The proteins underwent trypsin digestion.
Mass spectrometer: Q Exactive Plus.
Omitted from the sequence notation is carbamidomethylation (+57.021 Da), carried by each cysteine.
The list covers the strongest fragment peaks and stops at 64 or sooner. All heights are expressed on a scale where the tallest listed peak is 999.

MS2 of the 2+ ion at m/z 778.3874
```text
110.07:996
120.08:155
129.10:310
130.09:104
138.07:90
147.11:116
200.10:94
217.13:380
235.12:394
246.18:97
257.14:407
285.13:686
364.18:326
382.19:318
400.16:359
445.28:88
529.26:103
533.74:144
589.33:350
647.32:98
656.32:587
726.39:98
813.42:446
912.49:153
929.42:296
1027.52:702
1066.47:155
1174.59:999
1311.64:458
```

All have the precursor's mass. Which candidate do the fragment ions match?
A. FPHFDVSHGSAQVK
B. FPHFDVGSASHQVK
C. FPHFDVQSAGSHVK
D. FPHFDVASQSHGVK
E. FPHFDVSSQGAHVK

It is A, FPHFDVSHGSAQVK.

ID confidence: firm
Assignments: Imm-H = 110.07 | Imm-F = 120.08 | y1-H2O+ = 129.10 | y1-NH3+ = 130.09 | y1+ = 147.11 | internal-AQ = 200.10 | a2+ = 217.13 | internal-PH = 235.12 | y2+ = 246.18 | internal-HF-CO = 257.14 | internal-HF = 285.13 | b3-H2O+ = 364.18 | b3+ = 382.19 | internal-HFD = 400.16 | y4+ = 445.28 | b4+ = 529.26 | y6+ = 589.33 | y12-H2O++ = 647.32 | y12++ = 656.32 | y7+ = 726.39 | y8+ = 813.42 | y9+ = 912.49 | y10+ = 1027.52 | y11+ = 1174.59 | y12+ = 1311.64